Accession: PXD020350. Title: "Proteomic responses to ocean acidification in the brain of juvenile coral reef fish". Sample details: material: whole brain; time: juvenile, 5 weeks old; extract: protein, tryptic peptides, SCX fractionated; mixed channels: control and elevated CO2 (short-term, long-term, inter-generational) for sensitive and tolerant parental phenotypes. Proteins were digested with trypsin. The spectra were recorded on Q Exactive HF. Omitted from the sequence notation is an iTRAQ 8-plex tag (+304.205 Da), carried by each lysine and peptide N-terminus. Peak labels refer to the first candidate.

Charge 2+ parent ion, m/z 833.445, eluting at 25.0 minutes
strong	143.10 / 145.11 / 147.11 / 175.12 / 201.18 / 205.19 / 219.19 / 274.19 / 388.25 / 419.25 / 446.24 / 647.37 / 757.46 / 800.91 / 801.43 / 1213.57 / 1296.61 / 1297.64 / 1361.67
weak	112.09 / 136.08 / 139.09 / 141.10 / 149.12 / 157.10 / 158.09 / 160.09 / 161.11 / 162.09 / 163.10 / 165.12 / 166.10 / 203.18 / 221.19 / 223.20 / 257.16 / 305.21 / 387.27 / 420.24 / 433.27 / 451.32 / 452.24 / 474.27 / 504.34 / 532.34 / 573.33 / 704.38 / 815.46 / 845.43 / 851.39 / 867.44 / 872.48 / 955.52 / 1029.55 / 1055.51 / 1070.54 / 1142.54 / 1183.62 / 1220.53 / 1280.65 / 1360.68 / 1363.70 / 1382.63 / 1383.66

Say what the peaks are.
[(175.12, "y1+"), (274.19, "y2+"), (474.27, "y4+"), (573.33, "y5+"), (757.46, "y7+"), (872.48, "y8+"), (419.25, "b1+"), (532.34, "b2+"), (647.37, "b3+"), (158.09, "y1-NH3+"), (257.16, "y2-NH3+"), (955.52, "y9-CH4SO+"), (1070.54, "y10-CH4SO+"), (1183.62, "y11-CH4SO+"), (845.43, "b5-CH4SO+"), (1029.55, "b7-CH4SO+"), (504.34, "a2+"), (112.09, "imm R-NH3"), (305.21, "whole tag")]

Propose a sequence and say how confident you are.
NLDM(ox)DAIVAEVR
Confidence: 99%

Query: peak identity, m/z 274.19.
mz=274.19; ion=y2+; description=the last 2 residues (VR), charge 1+

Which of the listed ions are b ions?
b1, b2 and b3.

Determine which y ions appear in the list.
y1, y2, y4, y5, y7 and y8.